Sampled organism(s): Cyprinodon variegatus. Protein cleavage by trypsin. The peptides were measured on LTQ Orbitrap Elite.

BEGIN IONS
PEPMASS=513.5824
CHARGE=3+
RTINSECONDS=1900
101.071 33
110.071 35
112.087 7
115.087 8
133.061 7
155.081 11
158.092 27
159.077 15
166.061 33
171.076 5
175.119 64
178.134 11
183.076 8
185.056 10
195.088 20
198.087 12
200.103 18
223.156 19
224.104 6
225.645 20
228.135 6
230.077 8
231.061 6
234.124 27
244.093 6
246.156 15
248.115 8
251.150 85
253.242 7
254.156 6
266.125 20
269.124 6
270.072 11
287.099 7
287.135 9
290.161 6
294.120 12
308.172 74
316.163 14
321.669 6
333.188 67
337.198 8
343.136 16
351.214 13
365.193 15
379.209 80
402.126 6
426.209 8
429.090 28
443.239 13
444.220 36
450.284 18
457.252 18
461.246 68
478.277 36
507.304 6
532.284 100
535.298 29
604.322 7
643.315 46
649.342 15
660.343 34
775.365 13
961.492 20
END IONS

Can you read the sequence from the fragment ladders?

Precursor (3+) at m/z 513.5824: neutral mass 1537.725 Da.

y series, reading in from the C-terminus, initial value water plus a proton (19.018):
y1 175.119: +156.101 = R
y2 246.156: +71.037 = A
y3 333.188: +87.032 = S
y4 461.246: +128.058 = Q
y5 532.284: +71.038 = A
y6 660.343: +128.059 = Q
y7 775.365: +115.022 = D
MH+ minus the last y ion: 763.37 = a gap (residues unknown)

b-ion series, N-terminus onward, starting at 1.007 (a proton):
b2 251.150: +250.143 = a gap that could be H + L/I
b3 308.172: +57.022 = G
b4 379.209: +71.037 = A
b5 478.277: +99.068 = V
b6 535.298: +57.021 = G
b7 649.342: +114.044 = N

Joining the ladders at b 649.342 and y 775.365: 115.03 = D

That gives <gap 250.143>GAVGNDDQAQSAR; these steps do not settle the rest.

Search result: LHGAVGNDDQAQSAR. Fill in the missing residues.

The gap of 250.143 is LH, calculated 250.143.
Whole peptide: calculated 1537.723 Da, measured 1537.725.

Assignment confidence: 0.99
Peak assignments: y1 at 175.12 | y2 at 246.16 | y3 at 333.19 | y4 at 461.25 | y5 at 532.28 | y6 at 660.34 | y7 at 775.37 | b2 at 251.15 | b3 at 308.17 | b4 at 379.21 | b5 at 478.28 | b6 at 535.30 | b7 at 649.34 | y1-17 at 158.09 | y3-17 at 316.16 | y4-18 at 443.24 | y4-17 at 444.22 | y6-17 at 643.32 | y6-18^2+ at 321.67 | b3-18 at 290.16 | a2 at 223.16 | a4 at 351.21 | a5 at 450.28 | a6 at 507.30 | internal SA at 159.08 | internal HG at 195.09 | internal QA at 200.10 | internal GAV at 228.14 | internal ND at 230.08 | internal DD at 231.06 | internal DQ at 244.09 | internal HGA at 266.13 | internal AQS-18 at 269.12 | internal GND at 287.10 | internal AQS at 287.14 | internal HGAV at 365.19 | internal GNDD at 402.13 | Imm-Q at 101.07 | Imm-H at 110.07 | Imm-R-17 at 112.09